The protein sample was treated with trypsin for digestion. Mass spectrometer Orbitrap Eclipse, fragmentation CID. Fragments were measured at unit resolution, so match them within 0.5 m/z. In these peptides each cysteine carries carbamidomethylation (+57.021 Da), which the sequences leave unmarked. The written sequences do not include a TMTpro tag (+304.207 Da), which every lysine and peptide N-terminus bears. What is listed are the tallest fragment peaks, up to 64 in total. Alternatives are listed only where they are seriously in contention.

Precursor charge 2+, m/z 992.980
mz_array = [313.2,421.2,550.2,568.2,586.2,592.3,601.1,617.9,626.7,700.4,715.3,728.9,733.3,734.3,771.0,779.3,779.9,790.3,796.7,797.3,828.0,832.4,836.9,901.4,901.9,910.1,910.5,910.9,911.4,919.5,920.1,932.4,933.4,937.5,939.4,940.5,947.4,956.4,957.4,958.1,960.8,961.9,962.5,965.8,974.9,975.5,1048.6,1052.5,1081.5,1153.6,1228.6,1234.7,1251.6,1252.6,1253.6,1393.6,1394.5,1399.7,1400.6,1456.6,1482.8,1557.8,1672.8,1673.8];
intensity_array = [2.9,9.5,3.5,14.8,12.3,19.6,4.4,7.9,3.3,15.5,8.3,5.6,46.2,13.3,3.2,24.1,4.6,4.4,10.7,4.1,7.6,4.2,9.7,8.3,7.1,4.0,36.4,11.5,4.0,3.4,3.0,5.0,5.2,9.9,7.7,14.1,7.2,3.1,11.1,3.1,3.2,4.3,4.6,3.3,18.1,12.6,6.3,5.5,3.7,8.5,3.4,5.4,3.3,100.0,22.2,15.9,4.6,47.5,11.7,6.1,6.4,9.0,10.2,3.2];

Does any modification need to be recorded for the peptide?
Negative.

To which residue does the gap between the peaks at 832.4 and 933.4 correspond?
The two peaks differ by 101.0; this matches threonine (T), residue mass 101.0.

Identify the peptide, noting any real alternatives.
TGEPTFDTVFGTDFF
Confidence: 0.99

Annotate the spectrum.
313.2: y2, 568.2: y5-H2O, 586.2: y5, 592.3: b3, 715.3: y6-H2O, 733.3: y6, 734.3: y6 iso1, 790.3: b5, 832.4: y7, 919.5: b6-H2O, 933.4: y8, 937.5: b6, 1048.6: y9, 1052.5: b7, 1153.6: b8, 1234.7: b9-H2O, 1252.6: b9, 1253.6: b9 iso1, 1393.6: y12, 1394.5: y12 iso1, 1399.7: b10, 1400.6: b10 iso1, 1456.6: b11, 1557.8: b12, 1672.8: b13, 1673.8: b13 iso1

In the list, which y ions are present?
y2, y5, y6, y7, y8, y9 and y12.

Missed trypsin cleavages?
Zero missed sites.

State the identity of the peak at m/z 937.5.
The peak at m/z 937.5 is assigned to b6, which represents the first 6 residues (TGEPTF), charge 1+.

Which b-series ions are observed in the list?
b3, b5, b6, b7, b8, b9, b10, b11, b12 and b13.